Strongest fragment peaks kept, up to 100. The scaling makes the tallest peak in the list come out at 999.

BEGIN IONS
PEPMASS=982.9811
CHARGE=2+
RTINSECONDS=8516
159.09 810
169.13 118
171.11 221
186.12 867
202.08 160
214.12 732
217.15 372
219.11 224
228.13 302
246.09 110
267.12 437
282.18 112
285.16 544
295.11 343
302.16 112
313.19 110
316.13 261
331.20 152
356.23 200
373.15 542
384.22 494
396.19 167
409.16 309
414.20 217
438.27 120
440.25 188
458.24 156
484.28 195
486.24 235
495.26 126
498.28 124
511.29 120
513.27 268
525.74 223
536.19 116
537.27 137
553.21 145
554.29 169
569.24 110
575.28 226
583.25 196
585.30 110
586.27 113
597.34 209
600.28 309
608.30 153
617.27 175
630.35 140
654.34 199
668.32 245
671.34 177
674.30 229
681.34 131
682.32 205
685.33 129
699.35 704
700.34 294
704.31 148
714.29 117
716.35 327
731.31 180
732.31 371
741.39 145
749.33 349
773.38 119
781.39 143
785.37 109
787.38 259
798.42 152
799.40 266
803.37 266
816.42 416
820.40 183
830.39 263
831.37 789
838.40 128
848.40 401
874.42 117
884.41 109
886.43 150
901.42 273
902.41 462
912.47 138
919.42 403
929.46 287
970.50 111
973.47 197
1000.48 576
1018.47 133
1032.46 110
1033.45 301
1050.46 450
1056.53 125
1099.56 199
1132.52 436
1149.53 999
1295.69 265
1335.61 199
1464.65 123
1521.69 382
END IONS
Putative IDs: {"YMNSGPVVAMVWEGLNVV": "99%"}
Molecular formula: C89H137N21O25S2
Protein: Nucleoside diphosphate kinase (LOC100765627, G3HBD3)
Specificity: one end was not made by the enzyme
Annotated peaks: y2 = 217.15, y3 = 331.20, y6 = 630.35, y7 = 816.42, b2 = 295.11, b3 = 409.16, b5 = 553.21, b7 = 749.33, b8 = 848.40, b9 = 919.42, b10 = 1050.46, b11 = 1149.53, b12 = 1335.61, b13 = 1464.65, b14 = 1521.69, y3-H2O = 313.19, y5-NH3 = 484.28, y7-H2O = 798.42, y7-NH3 = 799.40, y10-H2O = 1099.56, b5-NH3 = 536.19, b7-H2O = 731.31, b7-NH3 = 732.31, b8-H2O = 830.39, b8-NH3 = 831.37, b9-H2O = 901.42, b9-NH3 = 902.41, b10-H2O = 1032.46, b10-NH3 = 1033.45, b11-NH3 = 1132.52, a2 = 267.12, a8 = 820.40, VA internal = 171.11, NV-CO internal = 186.12, NS internal = 202.08, NV internal = 214.12, LN internal = 228.13, MN internal = 246.09, GLN internal = 285.16, VAM internal = 302.16, WE internal = 316.13, WEG internal = 373.15, GLNV internal = 384.22, EGLN internal = 414.20, WEGL internal = 486.24, PVVAM internal = 498.28, PVVAMV internal = 597.34, W immonium = 159.09

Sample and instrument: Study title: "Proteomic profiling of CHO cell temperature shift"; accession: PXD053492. The sample material stems from Cricetulus griseus. Recorded for this sample: strain: CHO-K1 (monoclonal antibody producing); material: cells; medium: SFM-II; treatment: 37 °C (no shift). The protease here was trypsin. Fragmentation was carried out by HCD, with Orbitrap Eclipse as the instrument.